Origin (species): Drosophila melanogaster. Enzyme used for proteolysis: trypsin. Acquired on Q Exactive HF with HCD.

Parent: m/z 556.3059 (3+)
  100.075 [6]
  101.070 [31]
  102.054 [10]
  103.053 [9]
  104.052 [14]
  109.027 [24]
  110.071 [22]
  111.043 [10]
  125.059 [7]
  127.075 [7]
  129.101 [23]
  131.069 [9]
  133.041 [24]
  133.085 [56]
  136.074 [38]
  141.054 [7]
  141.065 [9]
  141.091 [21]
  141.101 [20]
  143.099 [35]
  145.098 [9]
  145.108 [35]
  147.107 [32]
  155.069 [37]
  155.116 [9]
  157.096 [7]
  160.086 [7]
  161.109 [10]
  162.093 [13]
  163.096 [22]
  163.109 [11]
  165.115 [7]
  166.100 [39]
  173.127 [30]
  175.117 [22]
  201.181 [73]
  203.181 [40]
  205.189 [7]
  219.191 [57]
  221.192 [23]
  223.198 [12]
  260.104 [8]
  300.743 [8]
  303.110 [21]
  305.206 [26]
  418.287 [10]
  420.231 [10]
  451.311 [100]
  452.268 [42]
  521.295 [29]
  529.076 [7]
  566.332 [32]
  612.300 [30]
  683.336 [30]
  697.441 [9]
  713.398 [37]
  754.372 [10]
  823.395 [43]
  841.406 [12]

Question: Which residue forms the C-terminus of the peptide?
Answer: Lysine, written K.

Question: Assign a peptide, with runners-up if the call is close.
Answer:
* (itraq8)-FC(cam)AASIFDK(itraq8): very strong, 99%

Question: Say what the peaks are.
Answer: y1 at 451.311, b5-H2O at 823.395, b1 at 452.268, y3 at 713.398, y2 at 566.332, b3 at 683.336, b2 at 612.300, whole tag at 305.206, imm C(cam) at 133.041, b5 at 841.406, b4 at 754.372